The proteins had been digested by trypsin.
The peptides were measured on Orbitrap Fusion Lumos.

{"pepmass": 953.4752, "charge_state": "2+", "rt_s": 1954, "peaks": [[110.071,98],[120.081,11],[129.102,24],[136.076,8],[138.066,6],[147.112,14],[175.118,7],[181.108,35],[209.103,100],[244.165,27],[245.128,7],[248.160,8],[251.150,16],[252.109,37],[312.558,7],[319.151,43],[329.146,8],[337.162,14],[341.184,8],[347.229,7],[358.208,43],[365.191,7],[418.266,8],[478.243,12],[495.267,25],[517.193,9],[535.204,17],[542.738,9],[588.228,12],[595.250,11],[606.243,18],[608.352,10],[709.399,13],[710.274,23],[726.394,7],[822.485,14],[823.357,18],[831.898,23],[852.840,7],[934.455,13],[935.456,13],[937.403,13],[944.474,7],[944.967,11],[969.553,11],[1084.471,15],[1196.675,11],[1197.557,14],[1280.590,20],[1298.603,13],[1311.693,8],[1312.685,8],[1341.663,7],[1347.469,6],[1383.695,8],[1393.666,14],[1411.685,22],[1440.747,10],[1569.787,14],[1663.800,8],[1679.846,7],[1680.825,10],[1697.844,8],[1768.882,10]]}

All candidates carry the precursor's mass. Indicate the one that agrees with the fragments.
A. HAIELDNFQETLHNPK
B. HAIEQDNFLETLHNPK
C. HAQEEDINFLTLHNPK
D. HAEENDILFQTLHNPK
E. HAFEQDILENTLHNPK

Candidate C.

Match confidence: confident, 99%
Ions assigned:
209.103 b2+
110.071 immonium H
358.208 y3+
319.151 b3-H2O+
252.109 internal-HN
181.108 a2+
244.165 y2+
495.267 y4+
129.102 y1-H2O+
710.274 b6+
831.898 b14++
1411.685 b12+
1280.590 b11-H2O+
823.357 b7+
251.150 internal-LH
1084.471 b9+
147.112 y1+
337.162 b3+
1393.666 b12-H2O+
1197.557 b10+
822.485 y7+
1569.787 y13+
1298.603 b11+
709.399 y6+
937.403 b8+
478.243 y4-NH3+
1196.675 y10+
969.553 y8+
944.967 prec-NH3++
595.250 b5+
120.081 immonium F
608.352 y5+
1768.882 y15+
1680.825 y14-NH3+
1440.747 y12+
542.738 b9++
1697.844 y14+
341.184 y3-NH3+
1383.695 a12+
329.146 internal-AQE
944.474 prec-H2O++
1679.846 y14-H2O+
365.191 internal-LHN